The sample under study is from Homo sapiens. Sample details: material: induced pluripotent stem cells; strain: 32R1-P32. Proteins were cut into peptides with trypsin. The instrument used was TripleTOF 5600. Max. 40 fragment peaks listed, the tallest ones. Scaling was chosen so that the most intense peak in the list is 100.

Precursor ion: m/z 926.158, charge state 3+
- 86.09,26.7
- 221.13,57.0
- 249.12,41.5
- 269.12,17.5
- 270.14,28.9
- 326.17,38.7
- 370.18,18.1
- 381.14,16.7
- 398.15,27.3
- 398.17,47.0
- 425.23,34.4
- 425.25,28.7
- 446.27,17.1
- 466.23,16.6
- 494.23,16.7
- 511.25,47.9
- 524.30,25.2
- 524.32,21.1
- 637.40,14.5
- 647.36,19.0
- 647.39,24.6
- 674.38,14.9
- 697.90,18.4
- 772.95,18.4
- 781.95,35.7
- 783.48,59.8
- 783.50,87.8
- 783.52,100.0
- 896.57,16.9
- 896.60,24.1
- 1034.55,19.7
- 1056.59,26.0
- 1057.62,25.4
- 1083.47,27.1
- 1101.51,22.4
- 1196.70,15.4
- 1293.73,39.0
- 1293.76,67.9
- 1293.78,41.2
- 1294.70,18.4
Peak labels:
783.50 y7
896.57 y8
1196.70 y11
1293.76 y12
647.36 y12++
697.90 y13++
781.95 y15++
1056.59 y20++
249.12 b2
1101.51 b10
772.95 y15-H2O++
1083.47 b10-H2O
221.13 a2
370.18 internal-TPGN
511.25 internal-PGNEI
637.40 internal-PVEVVL
86.09 imm. L/I
What it could be: {"TFITSDFMTGIPATPGNEIPVEVVLK": "strong"}
Monoisotopic mass: 2775.4405 Da
Cleavages seen: 9 of 25
Measured neutral mass: 2775.452 Da